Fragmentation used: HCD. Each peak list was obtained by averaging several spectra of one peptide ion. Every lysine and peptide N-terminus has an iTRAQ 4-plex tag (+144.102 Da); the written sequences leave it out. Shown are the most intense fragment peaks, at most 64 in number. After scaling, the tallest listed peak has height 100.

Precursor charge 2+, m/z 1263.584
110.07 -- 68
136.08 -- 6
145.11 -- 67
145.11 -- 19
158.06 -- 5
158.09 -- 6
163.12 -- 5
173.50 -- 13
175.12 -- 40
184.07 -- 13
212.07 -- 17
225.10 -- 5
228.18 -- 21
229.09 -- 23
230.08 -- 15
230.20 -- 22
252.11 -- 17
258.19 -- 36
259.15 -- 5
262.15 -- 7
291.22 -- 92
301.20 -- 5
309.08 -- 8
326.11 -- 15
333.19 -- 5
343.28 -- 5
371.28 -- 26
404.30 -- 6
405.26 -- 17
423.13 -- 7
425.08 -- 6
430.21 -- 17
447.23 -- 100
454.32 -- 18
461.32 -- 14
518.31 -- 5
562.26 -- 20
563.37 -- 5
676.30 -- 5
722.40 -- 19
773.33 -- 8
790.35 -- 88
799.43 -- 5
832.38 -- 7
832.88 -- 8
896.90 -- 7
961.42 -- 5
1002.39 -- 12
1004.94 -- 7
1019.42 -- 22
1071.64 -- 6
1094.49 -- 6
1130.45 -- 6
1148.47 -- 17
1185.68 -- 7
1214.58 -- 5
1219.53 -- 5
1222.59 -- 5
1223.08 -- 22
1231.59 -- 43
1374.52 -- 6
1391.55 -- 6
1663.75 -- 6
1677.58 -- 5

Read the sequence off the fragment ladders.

Neutral mass 2525.153 Da (precursor m/z 1263.584, 2+).

The y-ion series, read from the C-terminus, with a start of 19.018 (water plus a proton):
y1 175.12: +156.10 = R
y2 262.15: +87.03 = S
y3 333.19: +71.04 = A
y4 447.23: +114.04 = N
y5 562.26: +115.03 = D
y6 676.30: +114.04 = N
y7 790.35: +114.05 = N
y9 1019.42: +229.07 = a gap that may be D + N (this step gives no order)
y10 1148.47: +129.05 = E
y12 1391.55: +243.08 = a gap that may be D + Q, or E + N (this step gives no order)
y13 1663.75: +272.20 = K(+144.10)
MH+ minus the last y ion: 862.41 = a stretch that the mass alone does not identify

b ladder, read from the N-terminal end, beginning with a proton (1.007):
b1 258.19: +257.18 = L/I with the terminal +144.10
b2 371.28: +113.09 = L/I
b3 518.31: +147.03 = M(+15.99)

From b 518.31, y 1663.75 and the neutral mass: 345.11 = a stretch that the mass alone does not identify

Partial sequence: LLM[Oxidation]{345.11}K{243.08}E{229.07}NNDNASR. Read L as L or I.

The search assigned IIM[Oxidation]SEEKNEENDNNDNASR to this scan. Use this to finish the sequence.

345.11 = SEE (calculated 345.117)
243.08 = NE (calculated 243.086)
229.07 = ND (calculated 229.070)
The whole peptide comes to 2525.154 Da, against 2525.153 measured.

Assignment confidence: very high
Fragment assignments: y_1 = 175.12, y_2 = 262.15, y_3 = 333.19, y_4 = 447.23, y_5 = 562.26, y_6 = 676.30, y_7 = 790.35, y_9 = 1019.42, y_10 = 1148.47, y_12 = 1391.55, y_13 = 1663.75, y_13^2 = 832.38, y_14^2 = 896.90, y_15^2 = 961.42, y_16^2 = 1004.94, b_1 = 258.19, b_2 = 371.28, b_3 = 518.31, y_1-NH3 = 158.09, y_4-NH3 = 430.21, y_7-NH3 = 773.33, y_9-NH3 = 1002.39, y_10-H2O = 1130.45, y_12-NH3 = 1374.52, b_3-CH4SO = 454.32, b_6-CH4SO = 799.43, b_7-CH4SO = 1071.64, b_8-CH4SO = 1185.68, a_1 = 230.20, a_2 = 343.28, prec-CH4SO^2 = 1231.59, NN internal = 229.09, ND internal = 230.08, cleaved tag = 145.11, y_13^2 13C = 832.88